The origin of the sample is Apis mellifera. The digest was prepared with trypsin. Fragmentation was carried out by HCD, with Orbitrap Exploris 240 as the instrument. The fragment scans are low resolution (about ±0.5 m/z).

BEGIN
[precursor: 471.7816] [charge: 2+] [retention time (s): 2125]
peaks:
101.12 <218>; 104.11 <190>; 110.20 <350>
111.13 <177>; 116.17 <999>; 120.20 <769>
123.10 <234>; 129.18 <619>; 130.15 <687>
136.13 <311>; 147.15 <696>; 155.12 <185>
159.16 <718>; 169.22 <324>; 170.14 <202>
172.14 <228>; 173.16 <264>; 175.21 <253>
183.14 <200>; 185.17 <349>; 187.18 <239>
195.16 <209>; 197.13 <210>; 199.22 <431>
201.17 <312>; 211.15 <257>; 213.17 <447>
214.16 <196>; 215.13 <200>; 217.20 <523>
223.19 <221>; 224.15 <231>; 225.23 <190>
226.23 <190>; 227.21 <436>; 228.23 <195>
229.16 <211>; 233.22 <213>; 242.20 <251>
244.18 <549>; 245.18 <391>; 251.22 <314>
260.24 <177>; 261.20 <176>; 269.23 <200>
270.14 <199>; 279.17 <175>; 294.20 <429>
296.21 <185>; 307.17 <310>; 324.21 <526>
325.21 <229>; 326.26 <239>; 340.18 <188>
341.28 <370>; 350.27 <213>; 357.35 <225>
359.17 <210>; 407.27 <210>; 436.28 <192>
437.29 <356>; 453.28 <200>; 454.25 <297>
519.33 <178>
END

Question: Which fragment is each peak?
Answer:
147.15	y1+ +K
294.20	y2+ +F
407.27	y3+ +I
324.21	b2+ +WH
437.29	b3+ +I
129.18	y1-H2O+
296.21	a2+
110.20	imm(H)
120.20	imm(F)

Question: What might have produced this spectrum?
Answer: WHIVIFK (confidence 99%)